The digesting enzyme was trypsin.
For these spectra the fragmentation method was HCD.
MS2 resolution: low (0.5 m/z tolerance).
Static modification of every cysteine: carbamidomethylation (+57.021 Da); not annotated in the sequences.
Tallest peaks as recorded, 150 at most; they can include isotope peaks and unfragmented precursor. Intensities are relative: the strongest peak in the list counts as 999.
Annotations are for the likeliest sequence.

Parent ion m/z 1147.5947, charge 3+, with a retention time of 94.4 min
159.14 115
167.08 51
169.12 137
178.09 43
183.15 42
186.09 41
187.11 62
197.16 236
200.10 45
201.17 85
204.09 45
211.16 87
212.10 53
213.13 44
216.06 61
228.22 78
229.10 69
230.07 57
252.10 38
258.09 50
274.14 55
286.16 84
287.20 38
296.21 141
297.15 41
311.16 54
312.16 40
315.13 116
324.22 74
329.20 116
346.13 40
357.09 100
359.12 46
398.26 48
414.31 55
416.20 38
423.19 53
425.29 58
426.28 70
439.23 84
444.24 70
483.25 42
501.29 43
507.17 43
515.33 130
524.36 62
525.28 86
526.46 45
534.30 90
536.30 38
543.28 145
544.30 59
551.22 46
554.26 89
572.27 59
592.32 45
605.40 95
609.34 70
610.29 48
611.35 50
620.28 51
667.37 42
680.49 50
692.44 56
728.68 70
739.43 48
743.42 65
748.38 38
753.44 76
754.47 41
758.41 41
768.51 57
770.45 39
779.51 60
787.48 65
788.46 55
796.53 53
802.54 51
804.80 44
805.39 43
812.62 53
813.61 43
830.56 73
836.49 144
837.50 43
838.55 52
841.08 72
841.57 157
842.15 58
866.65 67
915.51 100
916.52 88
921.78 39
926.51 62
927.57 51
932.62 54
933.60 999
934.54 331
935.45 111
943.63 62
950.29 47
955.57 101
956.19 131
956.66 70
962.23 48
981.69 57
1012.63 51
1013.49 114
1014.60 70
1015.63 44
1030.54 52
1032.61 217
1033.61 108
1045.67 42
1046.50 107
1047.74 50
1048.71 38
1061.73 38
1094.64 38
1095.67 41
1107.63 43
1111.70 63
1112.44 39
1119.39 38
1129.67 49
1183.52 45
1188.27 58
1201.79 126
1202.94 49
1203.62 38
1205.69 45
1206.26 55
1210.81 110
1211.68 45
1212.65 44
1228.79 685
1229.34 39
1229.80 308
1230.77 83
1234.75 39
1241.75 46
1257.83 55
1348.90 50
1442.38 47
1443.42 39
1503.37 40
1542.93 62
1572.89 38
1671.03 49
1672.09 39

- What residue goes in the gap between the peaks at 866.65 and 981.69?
  The gap comes to 115.04. The residue that fits is aspartate (D), residue mass 115.03.

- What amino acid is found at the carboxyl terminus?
  It is lysine (K).

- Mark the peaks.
  imm W 159.14 | a2 201.17 | b2-H2O 211.16 | b3 286.16 | a4 329.20 | b4 357.09 | a5 515.33 | b5-H2O 525.28 | y5 534.30 | b5 543.28 | b5 isotope 544.30 | y6 605.40 | y7 692.44 | b7 753.44 | b7 isotope 754.47 | y8 779.51 | y9 836.49 | y9 isotope 837.50 | b8 866.65 | y10-H2O 915.51 | y10 933.60 | y10 isotope 934.54 | b9 981.69 | y11 1032.61 | y11 isotope 1033.61 | b10 1095.67 | y13-H2O 1210.81 | y13 1228.79 | b14 1572.89

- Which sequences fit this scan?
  {"VEGAWPLIDNNYLSVQVTNVPVVPGSSATATNK": "99%"}

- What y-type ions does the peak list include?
  y5, y6, y7, y8, y9, y10, y11 and y13.

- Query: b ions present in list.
  b3, b4, b5, b7, b8, b9, b10 and b14.

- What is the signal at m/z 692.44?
  The annotation at m/z 692.44 is y7, which stands for the last 7 residues (SATATNK), charge 1+.

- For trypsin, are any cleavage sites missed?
  It has none.